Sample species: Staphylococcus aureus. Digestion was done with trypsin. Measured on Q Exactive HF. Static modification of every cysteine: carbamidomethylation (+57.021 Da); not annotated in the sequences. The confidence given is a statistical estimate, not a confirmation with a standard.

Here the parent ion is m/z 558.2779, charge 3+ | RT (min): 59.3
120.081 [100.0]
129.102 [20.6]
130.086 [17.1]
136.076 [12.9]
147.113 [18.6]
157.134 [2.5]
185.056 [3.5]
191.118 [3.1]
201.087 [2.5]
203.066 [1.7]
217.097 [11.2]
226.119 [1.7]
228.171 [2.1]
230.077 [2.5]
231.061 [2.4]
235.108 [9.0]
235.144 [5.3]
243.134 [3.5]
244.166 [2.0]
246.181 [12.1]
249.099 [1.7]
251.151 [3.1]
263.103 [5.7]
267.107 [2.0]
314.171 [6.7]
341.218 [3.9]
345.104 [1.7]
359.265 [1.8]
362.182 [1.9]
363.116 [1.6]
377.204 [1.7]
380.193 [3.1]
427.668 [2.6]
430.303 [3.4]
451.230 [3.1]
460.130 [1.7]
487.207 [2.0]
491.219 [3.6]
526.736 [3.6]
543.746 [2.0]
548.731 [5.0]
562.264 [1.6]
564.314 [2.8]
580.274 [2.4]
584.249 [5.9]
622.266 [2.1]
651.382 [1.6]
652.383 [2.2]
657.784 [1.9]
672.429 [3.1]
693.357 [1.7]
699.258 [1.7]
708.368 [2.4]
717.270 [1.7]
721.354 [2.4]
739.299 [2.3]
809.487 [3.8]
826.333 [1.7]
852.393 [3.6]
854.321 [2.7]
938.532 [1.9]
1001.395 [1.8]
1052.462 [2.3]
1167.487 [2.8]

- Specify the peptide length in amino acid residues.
  14 amino acid residues.

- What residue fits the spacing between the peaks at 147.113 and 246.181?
  Delta = 99.068; match: valine (V) (residue mass 99.068).

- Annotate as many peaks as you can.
  147.113 -> y1 | 246.181 -> y2 | 359.265 -> y3 | 430.303 -> y4 | 672.429 -> y6 | 809.487 -> y7 | 938.532 -> y8 | 263.103 -> b2 | 1001.395 -> b8 | 622.266 -> b10 2+ | 657.784 -> b11 2+ | 129.102 -> y1-H2O | 130.086 -> y1-NH3 | 228.171 -> y2-H2O | 235.108 -> a2 | 201.087 -> internal-EA | 203.066 -> internal-DD-CO | 230.077 -> internal-DN | 231.061 -> internal-DD | 243.134 -> internal-LE | 249.099 -> internal-EH-H2O | 251.151 -> internal-HL | 267.107 -> internal-EH | 314.171 -> internal-LEA | 345.104 -> internal-DDN | 362.182 -> internal-EHL-H2O | 380.193 -> internal-EHL | 451.230 -> internal-HLEA | 460.130 -> internal-DDND | 120.081 -> immonium F

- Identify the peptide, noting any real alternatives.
  1. FDDNDKEHLEAIVK [0.99]

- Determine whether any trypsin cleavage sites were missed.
  The enzyme failed to cut after K6, giving a count of 1.

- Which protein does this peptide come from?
  GAF domain-containing protein (ytsP, A0A0U1MMX1), residues 134 to 147; it is shared, with other genes numbering 6.